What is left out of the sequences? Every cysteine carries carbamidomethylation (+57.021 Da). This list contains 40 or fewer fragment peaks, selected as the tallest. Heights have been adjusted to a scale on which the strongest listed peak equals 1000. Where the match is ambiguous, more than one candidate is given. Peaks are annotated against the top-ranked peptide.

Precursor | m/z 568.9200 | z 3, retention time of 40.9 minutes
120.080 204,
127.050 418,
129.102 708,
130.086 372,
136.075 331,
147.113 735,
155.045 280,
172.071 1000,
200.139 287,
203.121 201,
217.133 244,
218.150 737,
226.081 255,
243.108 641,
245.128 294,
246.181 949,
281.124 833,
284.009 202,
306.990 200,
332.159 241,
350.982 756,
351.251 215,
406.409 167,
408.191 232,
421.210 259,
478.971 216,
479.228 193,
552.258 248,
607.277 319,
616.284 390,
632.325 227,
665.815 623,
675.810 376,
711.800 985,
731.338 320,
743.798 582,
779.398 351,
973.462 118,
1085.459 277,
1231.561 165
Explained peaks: y1 = 147.113, y2 = 246.181, y6 = 632.325, y7 = 779.398, y9 = 973.462, y11 = 1231.561, y11²⁺ = 616.284, y12²⁺ = 665.815, y13²⁺ = 731.338, b2 = 172.071, b3 = 243.108, y1-H2O = 129.102, y1-NH3 = 130.086, y11-H2O²⁺ = 607.277, b2-NH3 = 155.045, b3-NH3 = 226.081, Imm-F = 120.080
Interpretation: GNAMVEEGHFAAEDVK selected as M+1 [0.90]
PTMs: none | Elemental formula: C72H110N20O26S | Monoisotopic mass: 1702.7621 Da | Protein match: Spectrin alpha chain, non-erythrocytic 1 (SPTAN1, Q13813) | Position in protein: 847-862 | Organism: Homo sapiens | Observed mass: 1703.738 Da (M+1 peak) | Order not fixed by the main ion series: G1-N2, G8-H9, A11-D14

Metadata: This sample is of Homo sapiens origin. The proteins underwent trypsin digestion. Frag. method: HCD.